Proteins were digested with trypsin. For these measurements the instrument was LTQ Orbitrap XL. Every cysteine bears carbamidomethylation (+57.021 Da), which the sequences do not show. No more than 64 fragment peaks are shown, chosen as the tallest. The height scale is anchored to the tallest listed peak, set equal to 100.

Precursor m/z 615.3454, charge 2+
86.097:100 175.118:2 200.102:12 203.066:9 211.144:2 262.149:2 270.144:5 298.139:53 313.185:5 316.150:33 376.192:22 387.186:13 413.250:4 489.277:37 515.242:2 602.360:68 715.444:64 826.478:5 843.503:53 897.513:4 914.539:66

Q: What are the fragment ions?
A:
y1: 175.118
y2: 262.149
y3: 376.192
y4: 489.277
y5: 602.360
y6: 715.444
y7: 843.503
y8: 914.539
b2: 203.066
b3: 316.150
b4: 387.186
b5: 515.242
y7-NH3: 826.478
y7-H2O++: 413.250
y8-NH3: 897.513
b3-H2O: 298.139
int AQ: 200.102
int IAQ: 313.185
imm. L/I: 86.097

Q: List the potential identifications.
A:
* DSIAQILINSR (firm)

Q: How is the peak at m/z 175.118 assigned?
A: The signal at m/z 175.118 corresponds to y1, namely the last residue (R), charge 1+.

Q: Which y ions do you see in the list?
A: y1, y2, y3, y4, y5, y6, y7 and y8.

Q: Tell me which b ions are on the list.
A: b2, b3, b4 and b5.